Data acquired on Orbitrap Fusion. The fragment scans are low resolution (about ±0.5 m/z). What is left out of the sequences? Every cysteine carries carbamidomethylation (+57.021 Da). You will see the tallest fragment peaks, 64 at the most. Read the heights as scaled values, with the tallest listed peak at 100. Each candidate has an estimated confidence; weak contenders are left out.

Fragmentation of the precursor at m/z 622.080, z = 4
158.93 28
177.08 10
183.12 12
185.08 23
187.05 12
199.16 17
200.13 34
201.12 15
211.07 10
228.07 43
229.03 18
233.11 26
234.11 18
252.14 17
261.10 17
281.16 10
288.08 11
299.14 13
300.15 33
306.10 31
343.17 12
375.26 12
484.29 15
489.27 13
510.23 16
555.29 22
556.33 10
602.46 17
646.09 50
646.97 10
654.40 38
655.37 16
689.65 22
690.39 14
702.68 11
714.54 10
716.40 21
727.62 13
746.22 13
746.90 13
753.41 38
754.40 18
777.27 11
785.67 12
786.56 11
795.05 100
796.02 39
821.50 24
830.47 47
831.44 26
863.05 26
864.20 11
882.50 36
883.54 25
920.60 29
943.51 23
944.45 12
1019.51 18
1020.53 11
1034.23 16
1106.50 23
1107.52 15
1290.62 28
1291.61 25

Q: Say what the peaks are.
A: 185.08 -> y1 +R(+10), 484.29 -> y3 +WI, 555.29 -> y4 +A, 654.40 -> y5 +V, 753.41 -> y6 +V, 882.50 -> y7 +E, 1019.51 -> y8 +H, 510.23 -> y8²⁺, 1106.50 -> y9 +S, 1290.62 -> y11 +PS, 646.09 -> y11²⁺, 702.68 -> y12²⁺ +N, 746.22 -> y13²⁺ +S, 795.05 -> y14²⁺ +P, 863.05 -> y15²⁺ +K(+8), 920.60 -> y16²⁺ +D, 1034.23 -> y18²⁺ +NL, 727.62 -> y19³⁺ +I, 306.10 -> b3 +TGF, 690.39 -> b13²⁺, 281.16 -> y2-NH3, 288.08 -> b3-H2O, 556.33 -> y4 M+1, 655.37 -> y5 M+1, 754.40 -> y6 M+1, 883.54 -> y7 M+1, 1020.53 -> y8 M+1, 1107.52 -> y9 M+1, 1291.61 -> y11 M+1

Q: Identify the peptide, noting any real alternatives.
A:
* TGFINLDK(+8)PSNPSSHEVVAWIR(+10): 99%

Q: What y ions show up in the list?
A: y1, y3, y4, y5, y6, y7, y8, y9, y11, y12, y13, y14, y15, y16, y18 and y19.

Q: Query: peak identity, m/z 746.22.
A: m/z 746.22 corresponds to y13²⁺, i.e. the last 13 residues (SNPSSHEVVAWIR), charge 2+.

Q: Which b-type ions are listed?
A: b3 and b13.

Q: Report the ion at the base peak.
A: m/z 795.05 represents y14²⁺, namely the last 14 residues (PSNPSSHEVVAWIR), charge 2+.